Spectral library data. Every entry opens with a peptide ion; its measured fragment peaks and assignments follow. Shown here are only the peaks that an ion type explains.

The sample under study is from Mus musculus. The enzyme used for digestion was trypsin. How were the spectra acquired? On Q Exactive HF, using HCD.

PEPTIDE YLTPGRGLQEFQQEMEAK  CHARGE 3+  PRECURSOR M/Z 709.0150
(101.071) 110 = imm Q
(104.053) 67 = imm M
(120.081) 446 = imm F
(129.102) 245 = y1-H2O
(130.087) 157 = y1-NH3
(136.076) 933 = imm Y
(147.113) 258 = y1
(171.113) 62 = int GL
(200.139) 62 = y2-H2O
(201.124) 81 = y2-NH3
(215.138) 126 = int LT
(218.150) 187 = y2
(249.159) 1000 = a2
(277.154) 509 = b2
(347.192) 75 = y3
(378.200) 129 = b3
(478.234) 127 = y4
(607.277) 66 = y5
(735.338) 98 = y6
(863.399) 79 = y7
(865.915) 91 = y15-NH3^2
(874.421) 512 = y15^2
(916.446) 82 = y16-NH3^2
(924.952) 557 = y16^2
(972.486) 88 = y17-H2O^2
(981.480) 61 = y17^2
(1115.587) 66 = b10
Match confidence: firm, 99%

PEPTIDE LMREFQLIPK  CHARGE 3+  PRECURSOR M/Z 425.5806
(101.071) 60 = imm Q
(104.053) 45 = imm M
(120.081) 305 = imm F
(129.102) 216 = y1-H2O
(130.086) 110 = y1-NH3
(147.113) 254 = y1
(217.136) 88 = a2
(226.155) 183 = y2-H2O
(244.165) 1000 = y2
(357.251) 77 = y3
(401.235) 25 = b3
(403.206) 22 = b6^2
(417.192) 20 = int MRE
(470.332) 53 = y4
(507.289) 30 = b8-H2O^2
(515.804) 32 = y8^2
(530.277) 55 = b4
(564.261) 24 = int MREF
(572.814) 59 = y9-NH3^2
(581.317) 60 = y9^2
(649.344) 65 = a5
(677.348) 67 = b5
(777.405) 63 = a6
(788.371) 34 = b6-NH3
(805.401) 213 = b6
(890.490) 153 = a7
(901.460) 99 = b7-NH3
(918.486) 213 = b7
Match confidence: firm, 99%

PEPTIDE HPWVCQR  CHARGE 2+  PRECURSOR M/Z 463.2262
(101.071) 50 = imm Q
(110.072) 1000 = imm H
(112.088) 53 = imm R-NH3
(175.119) 127 = y1
(235.119) 375 = b2
(256.145) 107 = int PW-CO
(284.139) 117 = int PW
(303.179) 61 = y2
(394.698) 258 = y6^2
(403.185) 96 = b3-H2O
(406.187) 129 = y3
(454.222) 967 = parent-H2O^2
(505.255) 404 = y4
(674.312) 51 = y5-NH3
(691.334) 447 = y5
(788.384) 498 = y6
Match confidence: firm, 99%